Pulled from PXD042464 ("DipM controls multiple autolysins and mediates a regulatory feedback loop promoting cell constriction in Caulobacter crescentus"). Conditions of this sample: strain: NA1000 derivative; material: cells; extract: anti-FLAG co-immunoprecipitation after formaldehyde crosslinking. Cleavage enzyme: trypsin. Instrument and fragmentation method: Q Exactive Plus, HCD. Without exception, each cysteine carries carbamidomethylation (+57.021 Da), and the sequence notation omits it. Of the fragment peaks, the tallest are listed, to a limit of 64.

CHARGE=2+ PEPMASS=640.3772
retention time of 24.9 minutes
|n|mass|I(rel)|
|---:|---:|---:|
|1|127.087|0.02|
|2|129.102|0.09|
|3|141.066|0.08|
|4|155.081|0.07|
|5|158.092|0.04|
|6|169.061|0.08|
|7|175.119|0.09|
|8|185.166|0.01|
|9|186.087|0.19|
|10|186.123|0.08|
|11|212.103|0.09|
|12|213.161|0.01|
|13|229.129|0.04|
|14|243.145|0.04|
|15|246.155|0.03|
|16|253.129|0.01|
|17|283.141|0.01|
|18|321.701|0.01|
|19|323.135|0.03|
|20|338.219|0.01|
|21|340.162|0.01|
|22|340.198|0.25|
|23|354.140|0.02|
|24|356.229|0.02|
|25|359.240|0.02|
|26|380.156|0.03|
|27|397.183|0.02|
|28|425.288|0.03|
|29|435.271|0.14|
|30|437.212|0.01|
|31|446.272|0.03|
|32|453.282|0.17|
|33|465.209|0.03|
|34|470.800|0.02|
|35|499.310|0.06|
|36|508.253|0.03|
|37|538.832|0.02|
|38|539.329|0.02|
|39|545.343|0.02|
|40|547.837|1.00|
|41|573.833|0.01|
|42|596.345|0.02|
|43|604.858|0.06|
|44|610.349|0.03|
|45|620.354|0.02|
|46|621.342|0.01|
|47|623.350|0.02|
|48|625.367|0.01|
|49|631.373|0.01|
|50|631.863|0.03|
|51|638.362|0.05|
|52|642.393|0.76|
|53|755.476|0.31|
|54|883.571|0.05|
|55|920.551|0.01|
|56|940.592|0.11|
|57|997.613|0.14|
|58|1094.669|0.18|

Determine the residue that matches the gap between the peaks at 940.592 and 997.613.
The separation is 57.021, consistent with glycine (G) at residue mass 57.021.

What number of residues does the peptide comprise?
13 amino acid residues.

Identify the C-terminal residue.
Arginine (R)

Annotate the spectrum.
y1 +R 175.119
y2 +A 246.155
y3 +I 359.240
y4 +S 446.272
y5 +V 545.343
y6 +P 642.393
y6 2+ 321.701
y7 +L 755.476
y8 +K 883.571
y9 +G 940.592
y9 2+ 470.800
y10 +G 997.613
y10 2+ 499.310
y11 +P 1094.669
y11 2+ 547.837
y12 2+ +N 604.858
b2 +AN 186.087
b3 +P 283.141
b4 +G 340.162
b5 +G 397.183
b7 +KL 638.362
y2-NH3 229.129
y6-NH3 625.367
y11-H2O 2+ 538.832
y11-NH3 2+ 539.329
y12-NH3 2+ 596.345
b2-NH3 169.061
b4-NH3 323.135
b5-NH3 380.156
b6-NH3 508.253
b7-H2O 620.354
b7-NH3 621.342
a2 158.092
p-H2O 2+ 631.373
p-NH3 2+ 631.863
internal PG-CO 127.087
internal PG 155.081
internal GK 186.123
internal NP 212.103
internal GGK 243.145
internal PGGK 340.198
internal GGKL 356.229
internal PGGKL 453.282

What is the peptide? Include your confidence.
ANPGGKLPVSIAR
Probability correct: 99%
Other possibilities: n/a